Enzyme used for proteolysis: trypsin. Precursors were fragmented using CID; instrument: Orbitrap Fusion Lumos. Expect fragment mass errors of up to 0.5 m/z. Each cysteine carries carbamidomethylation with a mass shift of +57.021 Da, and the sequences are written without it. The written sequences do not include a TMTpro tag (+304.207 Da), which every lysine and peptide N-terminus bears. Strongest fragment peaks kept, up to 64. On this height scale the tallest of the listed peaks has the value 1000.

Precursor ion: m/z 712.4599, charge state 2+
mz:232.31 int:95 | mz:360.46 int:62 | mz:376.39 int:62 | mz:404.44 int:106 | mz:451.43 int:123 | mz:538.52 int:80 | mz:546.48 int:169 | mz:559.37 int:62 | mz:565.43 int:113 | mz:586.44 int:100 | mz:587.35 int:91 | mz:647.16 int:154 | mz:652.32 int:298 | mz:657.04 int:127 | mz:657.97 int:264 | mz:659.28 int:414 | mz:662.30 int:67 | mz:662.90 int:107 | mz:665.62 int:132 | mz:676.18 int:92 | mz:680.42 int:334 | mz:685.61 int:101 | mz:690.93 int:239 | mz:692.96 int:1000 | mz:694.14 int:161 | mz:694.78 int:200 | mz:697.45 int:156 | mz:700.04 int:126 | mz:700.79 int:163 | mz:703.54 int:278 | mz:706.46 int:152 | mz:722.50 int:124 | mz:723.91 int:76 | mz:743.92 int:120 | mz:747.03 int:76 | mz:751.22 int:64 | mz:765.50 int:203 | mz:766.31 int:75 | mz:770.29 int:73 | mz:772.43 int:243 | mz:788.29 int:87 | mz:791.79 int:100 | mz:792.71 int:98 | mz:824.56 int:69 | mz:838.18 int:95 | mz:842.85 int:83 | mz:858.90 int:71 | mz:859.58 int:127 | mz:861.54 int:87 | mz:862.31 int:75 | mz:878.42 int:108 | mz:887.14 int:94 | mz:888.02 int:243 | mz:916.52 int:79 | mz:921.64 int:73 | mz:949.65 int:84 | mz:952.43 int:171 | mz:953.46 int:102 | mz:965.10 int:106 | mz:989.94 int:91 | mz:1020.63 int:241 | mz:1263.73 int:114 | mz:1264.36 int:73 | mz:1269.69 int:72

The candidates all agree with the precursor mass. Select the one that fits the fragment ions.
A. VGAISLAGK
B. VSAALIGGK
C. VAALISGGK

C (VAALISGGK).

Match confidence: 99%
Annotation:
* 376.39 = a1
* 404.44 = b1
* 451.43 = y1
* 546.48 = b3
* 565.43 = y3
* 652.32 = y4
* 659.28 = b4
* 703.54 = parent-H2O 2+
* 765.50 = y5
* 766.31 = y5 M+1
* 772.43 = b5
* 859.58 = b6
* 861.54 = y6-NH3
* 878.42 = y6
* 916.52 = b7
* 949.65 = y7
* 1020.63 = y8